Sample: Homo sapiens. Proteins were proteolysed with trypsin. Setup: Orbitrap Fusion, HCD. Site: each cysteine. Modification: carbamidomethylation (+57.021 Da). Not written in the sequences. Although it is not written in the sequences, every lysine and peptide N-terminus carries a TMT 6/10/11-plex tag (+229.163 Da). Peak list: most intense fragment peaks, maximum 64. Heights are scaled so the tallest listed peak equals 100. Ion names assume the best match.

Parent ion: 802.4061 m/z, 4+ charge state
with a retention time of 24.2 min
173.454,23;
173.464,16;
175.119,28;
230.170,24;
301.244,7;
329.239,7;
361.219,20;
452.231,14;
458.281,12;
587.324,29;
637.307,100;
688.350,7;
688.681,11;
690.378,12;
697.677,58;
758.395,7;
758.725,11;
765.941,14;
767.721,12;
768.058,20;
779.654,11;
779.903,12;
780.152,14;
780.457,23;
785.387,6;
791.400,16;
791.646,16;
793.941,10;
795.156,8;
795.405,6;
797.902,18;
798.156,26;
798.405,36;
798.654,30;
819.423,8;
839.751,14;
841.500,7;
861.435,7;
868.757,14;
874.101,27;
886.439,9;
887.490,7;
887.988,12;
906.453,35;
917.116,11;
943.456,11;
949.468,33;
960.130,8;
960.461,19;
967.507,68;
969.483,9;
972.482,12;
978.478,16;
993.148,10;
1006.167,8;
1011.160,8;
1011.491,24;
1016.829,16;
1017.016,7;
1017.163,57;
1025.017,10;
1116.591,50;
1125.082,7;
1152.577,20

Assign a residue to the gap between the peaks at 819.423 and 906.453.
Gap of 87.030 observed, consistent with residue mass 87.032 for serine (S).

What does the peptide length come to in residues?
Its length is 24 residues.

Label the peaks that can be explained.
y1 +R 175.119, y3 +SV 361.219, y6 +SLE 690.378, y7 +E 819.423, y8 +S 906.453, y10 +PI 1116.591, y12^2 +GK 765.941, y14^2 +GW 887.490, y15^2 +C 967.507, y16^2 +D 1025.017, y19^2 +GPT 1152.577, y21^3 +CR 874.101, y22^3 +E 917.116, y23^3 +E 960.130, b1 +V 329.239, b2 +E 458.281, b3 +E 587.324, b5^2 +CR 452.231, b9^2 637.307, b14^3 697.677, b16^3 +PI 767.721, b18^3 +SE 839.751, b19^3 +S 868.757, b21^3 +LE 949.468, b22^3 +S 978.478, b6-NH3 943.456, a1 301.244, p-H2O^4 797.902, p-NH3^4 798.156, whole tag 230.170, b16^3+i 768.058, p-NH3^4+i 798.405, p-NH3^4+2i 798.654, y14^2+i 887.988, y23^3+i 960.461

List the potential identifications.
1. VEECRGPTDCGWGKPISESLESVR (confidence 99%)